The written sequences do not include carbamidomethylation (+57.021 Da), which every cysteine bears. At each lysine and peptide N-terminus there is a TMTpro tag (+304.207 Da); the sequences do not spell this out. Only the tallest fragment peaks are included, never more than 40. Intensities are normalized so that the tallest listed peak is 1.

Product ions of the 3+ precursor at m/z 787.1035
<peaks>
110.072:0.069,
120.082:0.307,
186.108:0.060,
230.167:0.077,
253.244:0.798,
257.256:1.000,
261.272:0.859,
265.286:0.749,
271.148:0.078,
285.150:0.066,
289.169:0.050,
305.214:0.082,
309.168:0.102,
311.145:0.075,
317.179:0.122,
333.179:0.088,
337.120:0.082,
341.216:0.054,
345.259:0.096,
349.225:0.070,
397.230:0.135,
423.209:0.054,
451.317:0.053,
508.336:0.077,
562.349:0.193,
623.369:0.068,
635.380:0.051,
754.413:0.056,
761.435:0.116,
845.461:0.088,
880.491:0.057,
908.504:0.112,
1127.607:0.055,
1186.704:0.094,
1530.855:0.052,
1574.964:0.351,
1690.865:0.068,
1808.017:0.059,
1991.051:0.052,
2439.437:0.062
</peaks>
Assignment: LDLDFPNLPYLMDGK
Chance of being right: 90%
Runners-up: none
Formula: C97[13C]14H173N19[15N]4O30S
Share of listed intensity explained: 14%
Bond coverage: 7 of 14
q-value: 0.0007
Order not fixed by the main ion series: L1-D4, P6-L8, P9-L11
Fragment ions: y1 451.317, y2 508.336, y3 623.369, y4 754.413, y7 1127.607, b4 761.435, b5 908.504, Imm-F 120.082, whole tag 305.214

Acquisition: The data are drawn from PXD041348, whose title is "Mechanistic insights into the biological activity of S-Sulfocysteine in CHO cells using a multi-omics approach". This sample is of Cricetulus griseus origin. Recorded for this sample: run type: fraction series; strain: CHO-K1 GS; material: cells; extract: tryptic peptides, high pH reversed-phase fraction; fraction: fraction 4. The protease used was trypsin. The experiment used timsTOF Pro as its mass spectrometer.